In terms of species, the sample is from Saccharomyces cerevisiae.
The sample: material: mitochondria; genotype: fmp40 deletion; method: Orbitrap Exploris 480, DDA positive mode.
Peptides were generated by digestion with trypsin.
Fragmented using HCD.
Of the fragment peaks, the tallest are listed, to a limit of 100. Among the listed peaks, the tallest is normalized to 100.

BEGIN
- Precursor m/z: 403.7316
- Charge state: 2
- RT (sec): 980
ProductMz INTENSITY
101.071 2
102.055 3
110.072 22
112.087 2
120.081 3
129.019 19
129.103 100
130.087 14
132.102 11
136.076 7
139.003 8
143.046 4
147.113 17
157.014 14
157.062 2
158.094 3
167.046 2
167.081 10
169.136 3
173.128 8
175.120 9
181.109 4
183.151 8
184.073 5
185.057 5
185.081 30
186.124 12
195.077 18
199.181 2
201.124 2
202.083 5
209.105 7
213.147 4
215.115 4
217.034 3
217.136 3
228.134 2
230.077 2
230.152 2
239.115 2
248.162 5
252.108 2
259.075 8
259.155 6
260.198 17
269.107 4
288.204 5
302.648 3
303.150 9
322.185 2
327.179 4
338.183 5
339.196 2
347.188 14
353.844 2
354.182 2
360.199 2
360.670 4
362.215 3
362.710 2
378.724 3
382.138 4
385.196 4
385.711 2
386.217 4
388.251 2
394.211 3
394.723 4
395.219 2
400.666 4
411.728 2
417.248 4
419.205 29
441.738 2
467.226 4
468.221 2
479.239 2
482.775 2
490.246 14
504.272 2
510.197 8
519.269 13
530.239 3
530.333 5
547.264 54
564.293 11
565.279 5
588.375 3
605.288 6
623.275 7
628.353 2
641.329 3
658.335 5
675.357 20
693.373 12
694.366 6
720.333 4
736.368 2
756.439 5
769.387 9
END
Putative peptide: RFDAGKI (likely)
Precursor neutral mass: 805.449 Da
Peak assignments: immonium R-NH3 (112.087), immonium F (120.081), y1 (132.102), y2 (260.198), b6++ (338.183), y4 (388.251), p-H2O++ (394.723), p-NH3++ (395.219), b3 (419.205), b4 (490.246), a5 (519.269), b5-NH3 (530.239), b5 (547.264), b6-NH3 (658.335), b6 (675.357)